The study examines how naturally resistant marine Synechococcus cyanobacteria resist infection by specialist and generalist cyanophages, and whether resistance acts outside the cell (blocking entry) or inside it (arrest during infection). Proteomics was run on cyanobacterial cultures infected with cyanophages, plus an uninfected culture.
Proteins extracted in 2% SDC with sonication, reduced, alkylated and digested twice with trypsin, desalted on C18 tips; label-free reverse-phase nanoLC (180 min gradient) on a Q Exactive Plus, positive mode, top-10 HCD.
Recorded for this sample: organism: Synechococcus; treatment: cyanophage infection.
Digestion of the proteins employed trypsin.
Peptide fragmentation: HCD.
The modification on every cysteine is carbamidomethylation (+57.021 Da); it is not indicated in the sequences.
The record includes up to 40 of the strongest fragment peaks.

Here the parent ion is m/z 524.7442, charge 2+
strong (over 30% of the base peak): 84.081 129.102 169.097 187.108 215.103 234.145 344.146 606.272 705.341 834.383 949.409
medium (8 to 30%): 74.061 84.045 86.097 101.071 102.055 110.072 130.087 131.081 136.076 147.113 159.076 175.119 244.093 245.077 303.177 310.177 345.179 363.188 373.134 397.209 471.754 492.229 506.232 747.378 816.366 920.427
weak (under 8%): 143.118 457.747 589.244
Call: VDEVNEESK
Confidence: 99%
Calculated monoisotopic mass: 1047.4720 Da
Order not fixed by the main ion series: none
Ion assignments: 147.113 y1, 234.145 y2, 363.188 y3, 492.229 y4, 606.272 y5, 705.341 y6, 834.383 y7, 949.409 y8, 215.103 b2, 344.146 b3, 129.102 y1-H2O, 130.087 y1-NH3, 345.179 y3-H2O, 589.244 y5-NH3, 816.366 y7-H2O, 187.108 a2, 244.093 int(NE), 245.077 int(DE), 373.134 int(NEE), 84.045 E-H2O immonium, 84.081 K-NH3 immonium, 102.055 E immonium